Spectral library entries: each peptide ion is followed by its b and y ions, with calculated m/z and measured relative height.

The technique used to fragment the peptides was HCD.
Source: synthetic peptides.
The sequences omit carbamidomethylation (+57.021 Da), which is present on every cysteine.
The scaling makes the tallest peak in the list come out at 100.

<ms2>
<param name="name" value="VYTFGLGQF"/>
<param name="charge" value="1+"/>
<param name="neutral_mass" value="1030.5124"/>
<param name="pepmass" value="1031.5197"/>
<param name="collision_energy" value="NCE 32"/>
<moz>166.086 263.139 294.145 351.166 364.187 464.250 521.272 568.277 668.340 681.361 769.388</moz>
<rel_int>13 91 57 52 100 11 37 43 47 24 14</rel_int>
<assignment>"y1" "b2" "y2" "y3" "b3" "y4" "y5" "b5" "y6" "b6" "y7"</assignment>
</ms2>

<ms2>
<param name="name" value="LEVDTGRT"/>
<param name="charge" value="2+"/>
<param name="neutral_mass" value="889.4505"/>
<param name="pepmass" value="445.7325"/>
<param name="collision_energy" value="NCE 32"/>
<moz>120.066 243.134 333.188 434.236 549.263 648.331 777.374</moz>
<rel_int>36 51 10 55 54 100 41</rel_int>
<assignment>"y1" "b2" "y3" "y4" "y5" "y6" "y7"</assignment>
</ms2>

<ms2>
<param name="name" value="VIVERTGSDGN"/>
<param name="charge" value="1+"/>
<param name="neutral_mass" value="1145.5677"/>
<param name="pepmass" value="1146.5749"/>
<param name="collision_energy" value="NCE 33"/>
<moz>213.160 312.228 441.271 550.210 597.372 698.420 706.311 755.441 835.354 842.473 957.500 1014.521</moz>
<rel_int>13 6 3 5 11 2 13 1 1 2 100 5</rel_int>
<assignment>"b2" "b3" "b4" "y6" "b5" "b6" "y7" "b7" "y8" "b8" "b9" "b10"</assignment>
</ms2>

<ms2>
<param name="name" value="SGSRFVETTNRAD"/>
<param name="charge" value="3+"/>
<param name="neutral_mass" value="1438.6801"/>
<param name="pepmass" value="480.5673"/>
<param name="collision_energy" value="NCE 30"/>
<moz>134.045 145.061 205.082 268.135 288.640 317.669 339.164 361.183 382.190 388.194 432.714 475.226 535.262 576.274 618.310 634.331 648.321 676.831 677.321 763.373 806.364 864.421</moz>
<rel_int>13 11 2 6 6 9 5 67 5 10 2 61 29 66 6 47 28 32 100 43 32 6</rel_int>
<assignment>"y1" "b2" "y2" "b5++" "y5++" "b6++" "y6++" "y3" "b7++" "b4" "b8++" "y4" "b5" "y5" "b11++" "b6" "y11++" "y12++" "y6" "b7" "y7" "b8"</assignment>
</ms2>

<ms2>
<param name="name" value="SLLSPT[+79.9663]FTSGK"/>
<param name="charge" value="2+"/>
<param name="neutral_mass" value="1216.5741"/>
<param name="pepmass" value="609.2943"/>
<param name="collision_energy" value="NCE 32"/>
<moz>147.113 201.123 204.134 291.166 314.207 392.214 401.239 409.178 452.694 539.282 817.349 904.381 1017.465</moz>
<rel_int>29 100 4 11 16 10 8 41 7 14 19 28 22</rel_int>
<assignment>"y1" "b2" "y2" "y3" "b3" "y4" "b4" "y7++" "y8++" "y5" "y7" "y8" "y9"</assignment>
</ms2>

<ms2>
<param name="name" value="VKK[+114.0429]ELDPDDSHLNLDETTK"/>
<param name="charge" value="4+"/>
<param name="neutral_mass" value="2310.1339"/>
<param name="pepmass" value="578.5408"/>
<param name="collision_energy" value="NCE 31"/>
<moz>147.113 228.171 248.160 300.179 349.208 356.721 414.235 460.225 470.309 478.251 495.567 520.275 533.909 535.777 579.293 593.278 599.351 636.807 689.833 694.320 695.331 706.362 712.435 738.029 742.847 800.360 803.397 820.405 827.462 856.902 921.424 933.489 1070.548 1157.580</moz>
<rel_int>4 3 3 2 4 3 18 1 3 6 43 2 3 2 17 5 5 10 1 17 3 4 5 4 100 11 1 12 14 3 1 5 2 1</rel_int>
<assignment>"y1" "b2" "y2" "b4++" "y3" "b5++" "b6++" "b11+++" "b3" "y4" "y13+++" "b8++" "y14+++" "y9++" "y10++" "y5" "b4" "y11++" "b11++" "y12++" "y17+++" "y6" "b5" "y18+++" "y13++" "y14++" "b13++" "y7" "b6" "y15++" "y16++" "y8" "y9" "y10"</assignment>
</ms2>

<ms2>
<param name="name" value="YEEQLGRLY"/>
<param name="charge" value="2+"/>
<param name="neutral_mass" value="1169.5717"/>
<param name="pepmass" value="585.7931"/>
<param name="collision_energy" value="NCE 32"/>
<moz>182.081 293.113 295.165 311.190 422.156 438.714 451.266 508.288 550.214 621.372 663.298 749.430 876.421 878.473 989.505 1007.516</moz>
<rel_int>7 49 5 2 9 3 4 66 5 52 2 41 9 100 11 29</rel_int>
<assignment>"y1" "b2" "y2" "y5++" "b3" "b7++" "y3" "y4" "b4" "y5" "b5" "y6" "b7" "y7" "b8" "y8"</assignment>
</ms2>